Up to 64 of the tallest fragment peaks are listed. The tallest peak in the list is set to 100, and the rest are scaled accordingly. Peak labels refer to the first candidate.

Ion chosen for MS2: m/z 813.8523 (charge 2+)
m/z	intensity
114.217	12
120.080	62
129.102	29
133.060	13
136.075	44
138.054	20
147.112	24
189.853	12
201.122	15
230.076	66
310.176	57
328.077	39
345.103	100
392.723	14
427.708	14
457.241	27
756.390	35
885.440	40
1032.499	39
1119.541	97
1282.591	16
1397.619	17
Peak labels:
| m/z | ion |
|---|---|
| 120.080 | Imm-F |
| 129.102 | y1-H2O |
| 136.075 | Imm-Y |
| 147.112 | y1 |
| 230.076 | b2 |
| 310.176 | y2 |
| 328.077 | b3-NH3 |
| 345.103 | b3 |
| 457.241 | y3 |
| 756.390 | y6 |
| 885.440 | y7 |
| 1032.499 | y8 |
| 1119.541 | y9 |
| 1282.591 | y10 |
| 1397.619 | y11 |
Leading candidate: DNDYSFEGELFYK (near certain, 99%)
Calculated mass: 1625.6886 Da; Mass error: +0.9 ppm; Backbone bonds with an ion: 9 of 12; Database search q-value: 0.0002; From protein: Outer membrane receptor proteins, mostly Fe transport (SAMN05444388_103133, A0A1M5KNR4); Species: Flavobacterium johnsoniae; Order taken from the database: D1-N2, G8-L10

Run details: Taxon: Flavobacterium johnsoniae. Peptides were produced with trypsin as the protease. Instrument for these spectra: Q Exactive Plus. Charge deconvolution was applied to those fragments whose charge was readable.